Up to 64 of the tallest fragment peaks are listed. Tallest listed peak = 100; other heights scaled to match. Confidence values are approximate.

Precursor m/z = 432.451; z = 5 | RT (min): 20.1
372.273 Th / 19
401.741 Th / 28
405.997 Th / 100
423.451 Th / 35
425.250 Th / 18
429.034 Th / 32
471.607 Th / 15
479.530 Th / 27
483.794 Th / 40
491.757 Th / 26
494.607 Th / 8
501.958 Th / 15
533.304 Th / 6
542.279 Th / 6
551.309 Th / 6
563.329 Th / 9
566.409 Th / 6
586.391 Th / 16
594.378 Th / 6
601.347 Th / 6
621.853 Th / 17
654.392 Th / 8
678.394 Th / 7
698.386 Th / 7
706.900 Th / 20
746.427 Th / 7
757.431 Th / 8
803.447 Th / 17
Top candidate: unknown
Measured neutral mass: 2157.219 Da

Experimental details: In terms of species, the sample is from Arabidopsis thaliana. Strep-Tactin XT affinity purification, SDS-PAGE, 6 gel slices per lane, in-gel trypsin digestion, nanoLC C18 100 min gradient, Q Exactive data-dependent MS/MS. Sample details: material: rosette leaf, StrepTactin affinity eluate. Cleaved with trypsin. Recorded on Q Exactive.